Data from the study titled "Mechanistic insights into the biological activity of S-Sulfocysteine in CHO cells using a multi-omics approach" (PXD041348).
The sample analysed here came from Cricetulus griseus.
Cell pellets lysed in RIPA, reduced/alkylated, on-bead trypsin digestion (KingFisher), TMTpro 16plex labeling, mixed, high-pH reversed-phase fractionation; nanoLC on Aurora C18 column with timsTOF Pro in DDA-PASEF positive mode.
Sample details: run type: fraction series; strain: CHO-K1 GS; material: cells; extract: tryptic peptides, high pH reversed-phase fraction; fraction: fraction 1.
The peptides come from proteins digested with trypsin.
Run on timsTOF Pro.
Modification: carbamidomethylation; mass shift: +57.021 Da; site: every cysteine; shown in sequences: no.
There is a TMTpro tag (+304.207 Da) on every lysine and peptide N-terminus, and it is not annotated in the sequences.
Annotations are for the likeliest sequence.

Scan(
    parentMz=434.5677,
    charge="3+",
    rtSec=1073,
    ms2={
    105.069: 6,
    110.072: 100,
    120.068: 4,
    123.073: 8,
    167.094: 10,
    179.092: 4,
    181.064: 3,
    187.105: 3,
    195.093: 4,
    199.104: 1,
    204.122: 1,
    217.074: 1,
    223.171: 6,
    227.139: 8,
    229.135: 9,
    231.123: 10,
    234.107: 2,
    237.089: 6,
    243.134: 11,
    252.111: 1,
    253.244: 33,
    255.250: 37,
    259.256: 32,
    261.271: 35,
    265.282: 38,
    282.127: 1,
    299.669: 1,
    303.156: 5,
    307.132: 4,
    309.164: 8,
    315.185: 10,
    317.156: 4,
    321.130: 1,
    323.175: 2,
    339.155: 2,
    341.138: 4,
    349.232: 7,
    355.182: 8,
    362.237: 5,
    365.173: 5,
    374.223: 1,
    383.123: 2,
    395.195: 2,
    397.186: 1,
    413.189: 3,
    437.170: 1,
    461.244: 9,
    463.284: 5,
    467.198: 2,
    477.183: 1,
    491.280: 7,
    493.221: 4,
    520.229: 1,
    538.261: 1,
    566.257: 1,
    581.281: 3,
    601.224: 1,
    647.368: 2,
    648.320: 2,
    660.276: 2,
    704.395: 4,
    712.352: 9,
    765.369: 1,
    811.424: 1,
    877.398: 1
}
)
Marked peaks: 110.072 is Imm-H, 231.123 is y4²⁺, 252.111 is internal-GGH, 362.237 is b1, 461.244 is y4, 463.284 is a2, 491.280 is b2, 581.281 is y5-NH3, 647.368 is b4, 704.395 is b5, 712.352 is y7, 811.424 is y8
Suggested sequence: GEVGGHSQAR, firm
PTMs: only the fixed ones; Calculated mass: 1300.6809 Da; Mass error: +0.3 ppm